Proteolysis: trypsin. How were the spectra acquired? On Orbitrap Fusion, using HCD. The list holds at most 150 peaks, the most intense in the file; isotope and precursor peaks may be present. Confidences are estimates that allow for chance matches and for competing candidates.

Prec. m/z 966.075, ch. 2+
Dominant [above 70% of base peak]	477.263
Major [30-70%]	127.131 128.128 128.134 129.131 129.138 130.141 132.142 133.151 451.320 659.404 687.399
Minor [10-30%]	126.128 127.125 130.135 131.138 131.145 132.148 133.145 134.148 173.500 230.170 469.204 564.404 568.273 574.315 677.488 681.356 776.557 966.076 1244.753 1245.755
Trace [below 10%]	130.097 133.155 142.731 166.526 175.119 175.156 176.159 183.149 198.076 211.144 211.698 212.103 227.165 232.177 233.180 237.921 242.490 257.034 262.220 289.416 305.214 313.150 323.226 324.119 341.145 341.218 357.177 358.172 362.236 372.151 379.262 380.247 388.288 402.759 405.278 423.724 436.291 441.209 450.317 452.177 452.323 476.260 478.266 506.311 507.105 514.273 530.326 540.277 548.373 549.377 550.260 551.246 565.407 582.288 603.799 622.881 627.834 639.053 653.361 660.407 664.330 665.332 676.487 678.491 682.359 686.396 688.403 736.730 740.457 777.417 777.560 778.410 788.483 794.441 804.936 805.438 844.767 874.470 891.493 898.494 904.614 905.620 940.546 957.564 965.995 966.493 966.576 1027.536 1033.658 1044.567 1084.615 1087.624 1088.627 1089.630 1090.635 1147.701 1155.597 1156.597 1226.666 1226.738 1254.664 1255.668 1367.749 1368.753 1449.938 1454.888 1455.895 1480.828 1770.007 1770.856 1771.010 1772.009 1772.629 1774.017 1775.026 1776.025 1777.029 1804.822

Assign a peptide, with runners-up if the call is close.
#1 (+304.21)-GDPIPNEQVLIK(+304.21) (0.99)

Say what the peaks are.
451.320 [y1] | 564.404 [y2] | 677.488 [y3] | 776.557 [y4] | 904.614 [y5] | 1033.658 [y6] | 1147.701 [y7] | 1244.753 [y8] | 622.881 [y8++] | 1454.888 [y10] | 362.236 [b1] | 477.263 [b2] | 574.315 [b3] | 687.399 [b4] | 898.494 [b6] | 1027.536 [b7] | 1155.597 [b8] | 1254.664 [b9] | 1367.749 [b10] | 1480.828 [b11] | 1226.738 [y8-H2O] | 659.404 [a4] | 1226.666 [a9] | 957.564 [precursor-NH3++] | 966.076 [precursor++] | 183.149 [PI-CO internal] | 211.144 [PI internal] | 212.103 [PN internal] | 341.145 [PNE internal] | 341.218 [QVL internal] | 357.177 [EQV internal] | 372.151 [NEQ internal] | 469.204 [PNEQ internal] | 568.273 [PNEQV internal] | 681.356 [PNEQVL internal] | 305.214 [whole tag] | 126.128 [reporter] | 127.125 [reporter] | 127.131 [reporter] | 128.128 [reporter] | 128.134 [reporter] | 129.131 [reporter] | 129.138 [reporter] | 130.135 [reporter] | 130.141 [reporter] | 131.138 [reporter] | 131.145 [reporter] | 132.142 [reporter] | 132.148 [reporter] | 133.145 [reporter] | 133.151 [reporter] | 133.155 [reporter] | 134.148 [reporter] | 452.323 [y1 13C] | 478.266 [b2 13C] | 565.407 [y2 13C] | 660.407 [a4 13C] | 678.491 [y3 13C] | 682.359 [PNEQVL internal 13C] | 688.403 [b4 13C] | 777.560 [y4 13C] | 905.620 [y5 13C] | 966.576 [precursor++ 13C] | 1156.597 [b8 13C] | 1245.755 [y8 13C] | 1255.668 [b9 13C] | 1368.753 [b10 13C] | 1455.895 [y10 13C]

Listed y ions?
y1, y2, y3, y4, y5, y6, y7, y8 and y10.

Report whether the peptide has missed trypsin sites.
Count: 0.

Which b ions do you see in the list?
b1, b2, b3, b4, b6, b7, b8, b9, b10 and b11.

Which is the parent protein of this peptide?
Alpha-1-inhibitor 3 (A1i3, P14046), residues 374 to 385; it is shared, with other genes numbering 1.